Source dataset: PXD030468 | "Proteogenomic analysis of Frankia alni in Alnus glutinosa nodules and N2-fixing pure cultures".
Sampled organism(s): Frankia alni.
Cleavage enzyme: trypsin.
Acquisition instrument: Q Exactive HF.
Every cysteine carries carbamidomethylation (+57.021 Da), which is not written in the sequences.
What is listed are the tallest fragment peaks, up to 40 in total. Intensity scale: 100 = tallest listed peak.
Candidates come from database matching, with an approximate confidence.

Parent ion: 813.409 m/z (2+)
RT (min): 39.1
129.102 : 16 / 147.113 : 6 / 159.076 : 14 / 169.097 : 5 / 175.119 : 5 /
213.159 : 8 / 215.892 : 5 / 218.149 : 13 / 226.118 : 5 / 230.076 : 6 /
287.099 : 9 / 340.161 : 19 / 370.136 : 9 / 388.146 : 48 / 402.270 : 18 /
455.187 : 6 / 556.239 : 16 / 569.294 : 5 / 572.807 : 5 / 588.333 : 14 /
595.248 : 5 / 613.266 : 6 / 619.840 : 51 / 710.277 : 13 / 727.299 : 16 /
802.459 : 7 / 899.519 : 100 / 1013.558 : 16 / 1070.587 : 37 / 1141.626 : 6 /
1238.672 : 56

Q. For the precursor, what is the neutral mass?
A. By the relation M = (m/z − 1.00728) × 2, M is 1624.803 Da.

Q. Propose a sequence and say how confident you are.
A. TGGGDPAGNPTLADAIAK 0.99

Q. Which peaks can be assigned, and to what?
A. 147.113 = y1, 218.149 = y2, 402.270 = y4, 588.333 = y6, 802.459 = y8, 899.519 = y9, 1013.558 = y10, 1070.587 = y11, 1141.626 = y12, 1238.672 = y13, 619.840 = y13++, 159.076 = b2, 388.146 = b5, 556.239 = b7, 727.299 = b9, 129.102 = y1-H2O, 370.136 = b5-H2O, 595.248 = b8-H2O, 710.277 = b9-NH3, 169.097 = PA internal, 226.118 = PAG internal, 230.076 = GGD internal, 287.099 = GGGD internal, 340.161 = PAGN internal, 569.294 = PTLADA internal

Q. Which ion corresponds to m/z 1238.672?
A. The ion y13 gives the peak at m/z 1238.672; it corresponds to the last 13 residues (PAGNPTLADAIAK), charge 1+.

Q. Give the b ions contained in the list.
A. b2, b5, b7 and b9.